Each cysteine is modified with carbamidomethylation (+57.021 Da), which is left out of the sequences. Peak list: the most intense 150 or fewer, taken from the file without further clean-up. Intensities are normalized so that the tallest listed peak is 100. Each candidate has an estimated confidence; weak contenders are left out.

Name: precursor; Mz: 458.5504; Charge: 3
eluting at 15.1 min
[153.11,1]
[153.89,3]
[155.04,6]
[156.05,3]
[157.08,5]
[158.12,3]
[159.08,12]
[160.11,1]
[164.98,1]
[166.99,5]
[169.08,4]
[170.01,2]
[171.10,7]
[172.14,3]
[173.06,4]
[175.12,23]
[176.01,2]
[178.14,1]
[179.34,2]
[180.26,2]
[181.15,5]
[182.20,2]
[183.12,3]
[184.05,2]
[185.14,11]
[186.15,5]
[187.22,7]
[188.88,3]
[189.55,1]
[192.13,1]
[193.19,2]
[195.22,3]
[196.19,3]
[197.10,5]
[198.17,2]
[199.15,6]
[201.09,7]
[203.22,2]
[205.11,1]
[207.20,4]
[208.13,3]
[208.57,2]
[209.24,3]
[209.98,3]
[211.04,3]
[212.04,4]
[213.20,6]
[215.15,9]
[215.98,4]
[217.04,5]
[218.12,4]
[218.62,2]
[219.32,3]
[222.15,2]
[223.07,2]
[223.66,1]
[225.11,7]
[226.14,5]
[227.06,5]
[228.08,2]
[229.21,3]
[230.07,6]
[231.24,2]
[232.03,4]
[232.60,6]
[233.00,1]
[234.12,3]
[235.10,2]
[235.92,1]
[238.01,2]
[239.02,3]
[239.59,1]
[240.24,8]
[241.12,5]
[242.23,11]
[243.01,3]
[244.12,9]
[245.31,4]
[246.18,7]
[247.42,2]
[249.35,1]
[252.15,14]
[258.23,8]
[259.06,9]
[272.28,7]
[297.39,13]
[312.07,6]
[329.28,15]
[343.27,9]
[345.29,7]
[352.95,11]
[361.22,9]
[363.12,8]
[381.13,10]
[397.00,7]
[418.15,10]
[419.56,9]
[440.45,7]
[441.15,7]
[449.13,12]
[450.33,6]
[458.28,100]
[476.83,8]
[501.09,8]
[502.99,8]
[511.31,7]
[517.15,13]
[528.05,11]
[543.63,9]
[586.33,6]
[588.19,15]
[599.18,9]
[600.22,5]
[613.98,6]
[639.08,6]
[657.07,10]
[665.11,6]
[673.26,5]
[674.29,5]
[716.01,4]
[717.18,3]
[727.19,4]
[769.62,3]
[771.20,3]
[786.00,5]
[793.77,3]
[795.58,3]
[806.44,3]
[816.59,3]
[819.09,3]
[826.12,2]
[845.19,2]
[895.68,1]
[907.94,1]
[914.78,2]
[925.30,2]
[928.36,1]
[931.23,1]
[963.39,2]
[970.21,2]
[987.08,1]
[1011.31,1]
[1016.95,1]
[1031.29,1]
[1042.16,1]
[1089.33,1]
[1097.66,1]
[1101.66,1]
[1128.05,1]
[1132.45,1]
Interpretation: HNEM(+15.99)EEAVGTIK [very strong, 99%]
Modifications: oxidation on M4; Chemical formula: C56H92N16O22S; Explained intensity: 15%; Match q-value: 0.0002; Organism: Homo sapiens; Stretches of unproven order: H1-N2, T10-K12
Labelled peaks: y6 (588.19) | b5(2+) (329.28) | b2 (252.15) | y5 (517.15) | b4 (528.05) | a3 (352.95) | y4 (418.15) | b3 (381.13) | b5 (657.07) | y3 (361.22) | b5-H2O (639.08)

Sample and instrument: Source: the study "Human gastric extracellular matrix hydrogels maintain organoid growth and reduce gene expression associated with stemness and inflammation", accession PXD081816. The origin of the sample is Homo sapiens. Sample conditions: clinical group: normal; extract: chloroform/methanol precipitated protein, tryptic digest. Protease: trypsin. Which instrument? Orbitrap Eclipse. The fragment scans are low resolution (about ±0.5 m/z).